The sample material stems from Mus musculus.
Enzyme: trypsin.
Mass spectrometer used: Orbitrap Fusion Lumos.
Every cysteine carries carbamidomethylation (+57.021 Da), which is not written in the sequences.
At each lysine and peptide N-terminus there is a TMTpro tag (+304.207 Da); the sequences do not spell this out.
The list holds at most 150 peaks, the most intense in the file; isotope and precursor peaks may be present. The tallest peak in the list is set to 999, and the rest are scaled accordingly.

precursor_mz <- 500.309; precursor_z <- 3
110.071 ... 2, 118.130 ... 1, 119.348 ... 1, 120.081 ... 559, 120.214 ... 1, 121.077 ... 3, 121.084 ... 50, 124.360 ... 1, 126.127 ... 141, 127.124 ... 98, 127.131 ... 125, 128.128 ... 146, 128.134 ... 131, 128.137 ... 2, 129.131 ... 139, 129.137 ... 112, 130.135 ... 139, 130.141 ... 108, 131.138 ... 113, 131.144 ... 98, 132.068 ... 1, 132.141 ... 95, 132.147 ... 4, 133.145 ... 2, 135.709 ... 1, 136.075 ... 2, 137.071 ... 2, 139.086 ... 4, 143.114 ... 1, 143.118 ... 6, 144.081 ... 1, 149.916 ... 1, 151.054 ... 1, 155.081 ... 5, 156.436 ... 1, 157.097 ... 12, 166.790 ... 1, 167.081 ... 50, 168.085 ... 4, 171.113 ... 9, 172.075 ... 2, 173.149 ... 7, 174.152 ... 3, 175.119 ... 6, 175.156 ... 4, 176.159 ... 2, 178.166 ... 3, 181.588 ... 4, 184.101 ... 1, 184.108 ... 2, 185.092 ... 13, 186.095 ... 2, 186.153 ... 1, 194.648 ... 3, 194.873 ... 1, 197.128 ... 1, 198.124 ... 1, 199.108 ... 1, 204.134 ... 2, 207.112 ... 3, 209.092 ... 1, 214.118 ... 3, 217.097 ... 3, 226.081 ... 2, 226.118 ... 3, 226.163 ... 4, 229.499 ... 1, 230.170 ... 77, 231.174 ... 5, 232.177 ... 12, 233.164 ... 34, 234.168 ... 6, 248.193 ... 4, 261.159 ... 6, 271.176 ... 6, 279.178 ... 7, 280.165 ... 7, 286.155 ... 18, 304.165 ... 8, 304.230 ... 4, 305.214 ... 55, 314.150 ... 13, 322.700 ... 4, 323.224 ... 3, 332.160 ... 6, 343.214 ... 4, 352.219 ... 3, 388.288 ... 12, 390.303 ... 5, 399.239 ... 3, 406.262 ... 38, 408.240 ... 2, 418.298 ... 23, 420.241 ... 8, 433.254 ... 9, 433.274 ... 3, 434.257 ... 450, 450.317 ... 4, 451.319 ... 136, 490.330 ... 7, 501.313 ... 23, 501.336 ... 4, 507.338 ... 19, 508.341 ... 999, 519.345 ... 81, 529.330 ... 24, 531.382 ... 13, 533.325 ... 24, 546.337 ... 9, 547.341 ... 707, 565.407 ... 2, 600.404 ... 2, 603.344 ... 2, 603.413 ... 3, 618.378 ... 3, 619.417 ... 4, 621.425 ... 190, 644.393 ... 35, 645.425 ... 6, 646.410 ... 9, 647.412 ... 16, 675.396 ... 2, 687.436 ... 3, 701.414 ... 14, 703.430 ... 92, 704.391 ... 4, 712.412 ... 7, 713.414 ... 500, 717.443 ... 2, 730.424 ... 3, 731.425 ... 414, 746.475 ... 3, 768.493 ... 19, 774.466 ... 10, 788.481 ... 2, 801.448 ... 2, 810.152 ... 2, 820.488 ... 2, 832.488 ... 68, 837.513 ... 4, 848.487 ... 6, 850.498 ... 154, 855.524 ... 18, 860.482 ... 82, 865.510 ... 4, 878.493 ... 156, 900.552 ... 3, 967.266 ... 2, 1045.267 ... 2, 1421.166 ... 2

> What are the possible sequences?
ELPSFLGK [very high]

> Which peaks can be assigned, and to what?
y(1) at 451.319, y(1) 2+ at 226.163, y(2) at 508.341, y(3) at 621.425, y(4) at 768.493, y(5) at 855.524, b(1) at 434.257, b(2) at 547.341, b(3) at 644.393, b(4) at 731.425, b(5) at 878.493, y(2)-H2O at 490.330, y(3)-H2O at 603.413, y(5)-H2O at 837.513, b(2)-H2O at 529.330, b(4)-H2O at 713.414, b(5)-H2O at 860.482, a(1) at 406.262, a(2) at 519.345, a(4) at 703.430, a(5) at 850.498, internal LG-CO at 143.118, internal PS-CO at 157.097, internal PS-H2O at 167.081, internal LG at 171.113, internal PS at 185.092, internal FL-CO at 233.164, internal FL at 261.159, internal PSF-H2O at 314.150, internal PSF at 332.160, F immonium at 120.081, tag ion at 305.214, reporter at 126.127, reporter at 127.124, reporter at 127.131, reporter at 128.128, reporter at 128.134, reporter at 128.137, reporter at 129.131, reporter at 129.137, reporter at 130.135, reporter at 130.141, reporter at 131.138, reporter at 131.144, reporter at 132.141, reporter at 132.147, reporter at 133.145, F immonium 13C at 121.084, internal PS-H2O 13C at 168.085, internal PS 13C at 186.095, internal FL-CO 13C at 234.168

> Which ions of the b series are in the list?
b1, b2, b3, b4 and b5.

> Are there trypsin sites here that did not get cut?
Missed cleavages: none.

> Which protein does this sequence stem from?
Protein S100-A4 (S100a4, P07091), residues 41 to 48.